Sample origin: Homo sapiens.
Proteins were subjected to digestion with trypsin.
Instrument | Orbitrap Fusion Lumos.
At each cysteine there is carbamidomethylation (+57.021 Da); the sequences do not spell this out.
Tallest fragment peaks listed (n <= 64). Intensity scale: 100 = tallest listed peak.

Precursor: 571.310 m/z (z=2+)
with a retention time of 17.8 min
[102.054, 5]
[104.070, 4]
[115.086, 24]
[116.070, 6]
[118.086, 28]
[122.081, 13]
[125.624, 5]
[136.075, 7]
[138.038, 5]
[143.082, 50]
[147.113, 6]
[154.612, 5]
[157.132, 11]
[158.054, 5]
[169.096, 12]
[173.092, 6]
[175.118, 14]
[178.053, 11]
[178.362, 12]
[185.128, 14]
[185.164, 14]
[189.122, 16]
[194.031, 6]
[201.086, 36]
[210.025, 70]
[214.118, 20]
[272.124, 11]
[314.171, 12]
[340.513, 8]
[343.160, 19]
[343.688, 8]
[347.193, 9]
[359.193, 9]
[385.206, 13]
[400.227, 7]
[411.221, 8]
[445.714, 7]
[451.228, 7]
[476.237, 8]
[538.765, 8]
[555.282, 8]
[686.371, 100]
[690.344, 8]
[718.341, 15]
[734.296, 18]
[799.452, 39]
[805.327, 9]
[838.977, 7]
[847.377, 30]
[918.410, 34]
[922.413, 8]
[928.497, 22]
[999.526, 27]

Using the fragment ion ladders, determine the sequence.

Since the precursor at m/z 571.310 has charge 2+, its neutral mass is 1140.605 Da.

Beginning at water plus a proton (19.018), read the y ions from the C-terminus:
y1 147.113: +128.095 = K
y3 347.193: +200.080 = tentatively A + E, order unknown
y4 476.237: +129.044 = E
y6 686.371: +210.134 = tentatively L/I + P, order unknown
y7 799.452: +113.081 = L/I
y8 928.497: +129.045 = E
y9 999.526: +71.029 = A
Difference between MH+ and the last y ion: 142.09 = maybe A + A

b series, N-terminal residue first, counted from a proton (1.007):
b2 143.082: +142.075 = maybe A + A
b3 214.118: +71.036 = A
b4 343.160: +129.042 = E

From these steps alone: (142.075 Da)AEL(210.134 Da)E(200.080 Da)K. Any L could be I.

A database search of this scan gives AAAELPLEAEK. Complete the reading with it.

142.075 Da is AA, whose residues add up to 142.074.
210.134 Da is PL, whose residues add up to 210.137.
200.080 Da is AE, whose residues add up to 200.080.
Total: 1140.603 Da calculated, 1140.605 Da from the precursor.

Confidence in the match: 99%
Peaks accounted for: imm(E) 102.054, a2 115.086, b2 143.082, y1 147.113, b3 214.118, internal AAE 272.124, internal AEL 314.171, b4 343.160, y6(2+) 343.688, y3 347.193, internal AAEL 385.206, y7(2+) 400.227, internal AELP 411.221, y4 476.237, y6 686.371, y7 799.452, y8 928.497, y9 999.526